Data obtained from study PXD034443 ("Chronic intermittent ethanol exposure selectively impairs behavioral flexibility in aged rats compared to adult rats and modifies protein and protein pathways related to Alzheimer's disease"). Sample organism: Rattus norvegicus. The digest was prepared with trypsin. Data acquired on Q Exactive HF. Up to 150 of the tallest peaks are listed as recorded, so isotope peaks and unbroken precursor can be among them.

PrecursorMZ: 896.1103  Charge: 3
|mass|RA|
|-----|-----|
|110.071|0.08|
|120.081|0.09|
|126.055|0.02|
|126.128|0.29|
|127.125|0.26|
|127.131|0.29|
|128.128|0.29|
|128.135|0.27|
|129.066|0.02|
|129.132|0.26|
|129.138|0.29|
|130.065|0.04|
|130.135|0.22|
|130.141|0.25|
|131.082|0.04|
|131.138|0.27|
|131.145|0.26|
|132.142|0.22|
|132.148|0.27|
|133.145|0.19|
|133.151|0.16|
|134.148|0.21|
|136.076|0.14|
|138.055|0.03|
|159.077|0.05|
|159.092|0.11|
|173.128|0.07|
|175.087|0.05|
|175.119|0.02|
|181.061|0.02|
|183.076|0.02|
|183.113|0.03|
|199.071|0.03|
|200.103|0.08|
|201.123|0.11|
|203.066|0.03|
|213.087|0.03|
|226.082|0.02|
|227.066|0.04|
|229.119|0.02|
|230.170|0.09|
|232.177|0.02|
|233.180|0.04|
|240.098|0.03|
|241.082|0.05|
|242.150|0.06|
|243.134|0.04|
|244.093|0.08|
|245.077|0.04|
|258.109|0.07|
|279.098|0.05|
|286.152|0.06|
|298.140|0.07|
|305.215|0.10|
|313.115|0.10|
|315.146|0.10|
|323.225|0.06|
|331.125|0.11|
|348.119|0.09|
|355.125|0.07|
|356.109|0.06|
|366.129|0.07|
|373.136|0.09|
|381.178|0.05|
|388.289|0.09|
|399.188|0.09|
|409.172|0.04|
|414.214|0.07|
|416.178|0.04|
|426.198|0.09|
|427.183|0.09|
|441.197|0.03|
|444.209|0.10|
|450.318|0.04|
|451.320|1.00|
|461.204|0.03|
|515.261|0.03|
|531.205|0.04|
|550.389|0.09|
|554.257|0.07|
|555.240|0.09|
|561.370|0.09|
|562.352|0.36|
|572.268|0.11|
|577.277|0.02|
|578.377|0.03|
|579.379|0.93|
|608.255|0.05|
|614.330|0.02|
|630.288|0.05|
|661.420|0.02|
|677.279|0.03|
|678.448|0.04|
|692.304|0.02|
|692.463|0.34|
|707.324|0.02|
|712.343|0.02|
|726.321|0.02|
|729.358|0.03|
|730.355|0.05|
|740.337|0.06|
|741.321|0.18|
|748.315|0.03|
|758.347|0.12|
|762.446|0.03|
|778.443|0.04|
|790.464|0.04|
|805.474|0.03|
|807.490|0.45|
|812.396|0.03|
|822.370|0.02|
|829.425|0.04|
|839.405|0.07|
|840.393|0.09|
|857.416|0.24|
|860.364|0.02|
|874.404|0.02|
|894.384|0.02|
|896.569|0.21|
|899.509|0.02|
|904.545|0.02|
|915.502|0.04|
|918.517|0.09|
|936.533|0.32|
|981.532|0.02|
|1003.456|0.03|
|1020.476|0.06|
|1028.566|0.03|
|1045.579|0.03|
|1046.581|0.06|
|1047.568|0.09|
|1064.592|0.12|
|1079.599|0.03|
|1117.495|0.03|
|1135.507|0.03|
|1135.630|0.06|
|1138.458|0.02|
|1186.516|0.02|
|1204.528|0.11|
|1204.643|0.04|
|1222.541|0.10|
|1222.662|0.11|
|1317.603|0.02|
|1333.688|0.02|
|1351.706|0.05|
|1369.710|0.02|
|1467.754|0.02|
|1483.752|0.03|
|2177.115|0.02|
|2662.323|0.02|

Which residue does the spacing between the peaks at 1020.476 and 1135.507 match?
Observed 115.031, residue mass 115.027, matched to aspartate (D).

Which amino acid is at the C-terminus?
K (lysine).

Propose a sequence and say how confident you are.
QDSIQWVYDSLESAQEDIQK(+304.21)
Assignment confidence: 99%

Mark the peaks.
451.320 [y1], 579.379 [y2], 807.490 [y4], 562.352 [y2-NH3], 692.463 [y3], 936.533 [y5], 128.128 [reporter ion], 129.138 [reporter ion], 126.128 [reporter ion], 127.131 [reporter ion], 131.138 [reporter ion], 128.135 [reporter ion], 132.148 [reporter ion], 129.132 [reporter ion], 127.125 [reporter ion], 131.145 [reporter ion], 130.141 [reporter ion], 857.416 [b7], 132.142 [reporter ion], 130.135 [reporter ion], 134.148 [reporter ion], 133.145 [reporter ion], 741.321 [b6-NH3], 133.151 [reporter ion], 136.076 [immonium Y], 758.347 [b6], 1064.592 [y6], 159.092 [immonium W], 1222.662 [y8], 201.123 [internal SI], 1204.528 [b10-H2O], 331.125 [b3], 572.268 [b5], 305.215 [tag ion], 444.209 [b4], 313.115 [b3-H2O], 1222.541 [b10], 315.146 [internal QW], 1047.568 [y6-NH3], 918.517 [y5-H2O], 555.240 [b5-NH3], 427.183 [b4-NH3], 561.370 [y2-H2O], 373.136 [internal QED], 426.198 [b4-H2O], 840.393 [b7-NH3], 348.119 [internal YDS-H2O], 244.093 [b2], 200.103 [internal AQ], 839.405 [b7-H2O], 173.128 [internal SI-CO], 554.257 [b5-H2O], 366.129 [internal YDS], 355.125 [internal QED-H2O], 258.109 [internal QE], 414.214 [internal QWV], 1135.630 [y7], 740.337 [b6-H2O], 1020.476 [b8], 242.150 [internal IQ], 1046.581 [y6-H2O], 159.077 [internal SA], 279.098 [internal YD], 730.355 [a6], 1351.706 [y9], 243.134 [internal LE], 131.082 [internal SA-CO], 790.464 [y4-NH3], 416.178 [internal ESAQ], 829.425 [a7], 245.077 [internal ED], 227.066 [b2-NH3], 1204.643 [y8-H2O], 1003.456 [b8-NH3], 1135.507 [b9], 1117.495 [b9-H2O], 240.098 [internal QE-H2O], 203.066 [internal DS], 183.113 [internal SI-H2O], 515.261 [internal SIQW], 1317.603 [b11-H2O], 577.277 [internal QWVY], 229.119 [internal DI], 1333.688 [y9-H2O], 226.082 [b2-H2O]